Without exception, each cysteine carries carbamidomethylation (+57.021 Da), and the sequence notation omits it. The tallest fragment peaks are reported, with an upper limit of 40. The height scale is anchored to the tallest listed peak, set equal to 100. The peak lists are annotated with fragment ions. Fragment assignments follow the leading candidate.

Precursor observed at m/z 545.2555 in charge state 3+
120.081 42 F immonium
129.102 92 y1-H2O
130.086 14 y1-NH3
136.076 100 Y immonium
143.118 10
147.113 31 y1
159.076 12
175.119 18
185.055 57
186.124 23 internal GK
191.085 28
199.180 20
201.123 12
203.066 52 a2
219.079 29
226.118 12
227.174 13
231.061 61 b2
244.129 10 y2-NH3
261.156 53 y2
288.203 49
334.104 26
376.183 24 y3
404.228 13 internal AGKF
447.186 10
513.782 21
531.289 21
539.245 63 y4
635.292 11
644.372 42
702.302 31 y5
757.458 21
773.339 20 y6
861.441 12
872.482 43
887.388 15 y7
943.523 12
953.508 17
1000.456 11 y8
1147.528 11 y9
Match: DDAGKFLNAYYDNK, firm, 99%
PTMs: none
Elemental formula: C73H104N18O25
Precursor mass error: +1.6 ppm
Explained intensity: 57%
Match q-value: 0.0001
Order not shown by the fragments: A3-K5
Apparently also in the isolation window: M[Oxidation]ADILQDIR, 2+, precursor 545.78. Ions: 175.12 [y1], 219.08 [b2], 288.20 [y2], 334.10 [b3], 531.29 [y4], 644.37 [y5], 757.46 [y6], 872.48 [y7], 943.52 [y8]

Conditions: The protein sample was treated with trypsin for digestion.